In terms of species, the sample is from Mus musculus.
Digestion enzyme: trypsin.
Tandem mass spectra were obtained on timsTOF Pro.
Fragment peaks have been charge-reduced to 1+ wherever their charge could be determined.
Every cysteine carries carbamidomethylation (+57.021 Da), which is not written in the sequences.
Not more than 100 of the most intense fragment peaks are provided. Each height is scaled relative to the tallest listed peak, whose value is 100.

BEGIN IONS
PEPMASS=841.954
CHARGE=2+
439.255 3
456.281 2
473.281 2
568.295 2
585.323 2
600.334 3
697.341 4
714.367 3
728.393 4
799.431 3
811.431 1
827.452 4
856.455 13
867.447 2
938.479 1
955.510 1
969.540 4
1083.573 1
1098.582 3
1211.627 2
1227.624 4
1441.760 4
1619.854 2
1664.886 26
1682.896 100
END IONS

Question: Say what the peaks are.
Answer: 600.334 y5+, 728.393 y6+, 799.431 y7+, 856.455 y8+, 969.540 y9+, 1098.582 y10+, 1227.624 y11+, 1441.760 y12+, 456.281 b3+, 585.323 b4+, 714.367 b5+, 827.452 b6+, 955.510 b8+, 1083.573 b9+, 1211.627 b10+, 439.255 b3-NH3+, 568.295 b4-NH3+, 697.341 b5-NH3+, 867.447 b7-NH3+, 938.479 b8-NH3+, 1682.896 precursor+

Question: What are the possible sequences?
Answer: QLK[hydroxyisobutyryl]EELGAQQPDLK
Reliability: 90%
Lower-ranked matches: none

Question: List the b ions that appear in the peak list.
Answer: b3, b4, b5, b6, b8, b9 and b10.